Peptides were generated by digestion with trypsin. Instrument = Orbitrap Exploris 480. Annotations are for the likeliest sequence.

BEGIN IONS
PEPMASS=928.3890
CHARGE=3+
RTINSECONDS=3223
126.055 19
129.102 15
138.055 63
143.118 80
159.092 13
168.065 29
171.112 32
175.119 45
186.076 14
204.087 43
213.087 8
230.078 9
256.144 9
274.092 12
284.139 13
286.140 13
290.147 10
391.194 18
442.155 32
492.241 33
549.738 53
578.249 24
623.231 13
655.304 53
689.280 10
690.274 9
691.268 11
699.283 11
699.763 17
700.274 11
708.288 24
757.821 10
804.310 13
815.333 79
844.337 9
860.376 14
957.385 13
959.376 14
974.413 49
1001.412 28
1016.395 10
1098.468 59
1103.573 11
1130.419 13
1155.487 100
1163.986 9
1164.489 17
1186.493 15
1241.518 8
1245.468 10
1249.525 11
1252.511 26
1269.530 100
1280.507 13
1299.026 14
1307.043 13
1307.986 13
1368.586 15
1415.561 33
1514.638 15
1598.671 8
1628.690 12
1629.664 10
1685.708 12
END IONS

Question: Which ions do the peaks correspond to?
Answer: y1+ at 175.12 | y2+ at 290.15 | y3+ at 391.19 | y4+ at 492.24 | y5+ at 655.30 | y6+ at 815.33 | y7+ at 1001.41 | y8+ at 1098.47 | y8++ at 549.74 | y9+ at 1155.49 | y9++ at 578.25 | y10+ at 1269.53 | y11+ at 1368.59 | y19++ at 1163.99 | y21++ at 1249.53 | y22++ at 1307.04 | b2+ at 171.11 | b3+ at 286.14 | b8+ at 860.38 | b9+ at 974.41 | b11+ at 1186.49 | b13+ at 1415.56 | b13++ at 708.29 | b14+ at 1514.64 | b14++ at 757.82 | b15+ at 1628.69 | b16+ at 1685.71 | y10-NH3+ at 1252.51 | b9-NH3+ at 957.39 | b13-H2O++ at 699.28 | b13-NH3++ at 699.76 | a2+ at 143.12 | internal PD at 213.09 | internal DN at 230.08 | internal PW-CO at 256.14 | internal PW at 284.14 | internal PDND at 442.16 | imm W at 159.09 | y19++ 13C at 1164.49

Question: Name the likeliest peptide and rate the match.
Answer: GLDGNSC[+57.0215]RNPDNDVNGPWC[+57.0215]YTTDR 99%

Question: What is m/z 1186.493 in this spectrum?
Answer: The peak at m/z 1186.493 comes from b11+, that is, the first 11 residues (GLDGNSCRNPD), charge 1+.